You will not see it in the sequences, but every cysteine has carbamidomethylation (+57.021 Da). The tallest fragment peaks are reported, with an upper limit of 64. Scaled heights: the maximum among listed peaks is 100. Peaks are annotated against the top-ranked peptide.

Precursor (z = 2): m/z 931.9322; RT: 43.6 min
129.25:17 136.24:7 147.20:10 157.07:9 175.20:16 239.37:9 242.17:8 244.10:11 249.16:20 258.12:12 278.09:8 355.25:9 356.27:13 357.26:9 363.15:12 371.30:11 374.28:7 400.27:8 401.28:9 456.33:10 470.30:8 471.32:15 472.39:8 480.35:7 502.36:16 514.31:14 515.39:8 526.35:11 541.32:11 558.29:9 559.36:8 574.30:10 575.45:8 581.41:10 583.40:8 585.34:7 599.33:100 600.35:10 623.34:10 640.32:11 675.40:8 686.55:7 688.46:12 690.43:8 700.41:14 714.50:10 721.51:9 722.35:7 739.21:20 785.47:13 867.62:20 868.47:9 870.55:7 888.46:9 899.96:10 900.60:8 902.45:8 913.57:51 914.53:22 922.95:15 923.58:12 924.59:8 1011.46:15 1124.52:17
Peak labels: 147.20 = y(1); 502.36 = y(4); 599.33 = y(5); 700.41 = y(6); 1011.46 = y(9); 1124.52 = y(10); 249.16 = b(2); 363.15 = b(3); 526.35 = b(4); 640.32 = b(5); 739.21 = b(6); 258.12 = y(2)-H2O; 922.95 = precursor-H2O++; 136.24 = immonium Y; 600.35 = y(5) M+1
Match: M(ox)TNYNVISSHTPPEEK
Reliability: 0.99
Chemical formula: C79H123N21O29S
From protein: Putative acetyltransferase (SPN3US_0088, G5DEI1)
Protein positions: 124-139
Stretches of unproven order: M1-T2, S8-H10, P13-E15

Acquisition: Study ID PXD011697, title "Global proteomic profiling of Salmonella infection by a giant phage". In terms of species, the sample is from Salmonella phage SPN3US. The protein sample was treated with trypsin for digestion. Source instrument: Orbitrap Fusion Lumos. Fragments were measured at unit resolution, so match them within 0.5 m/z.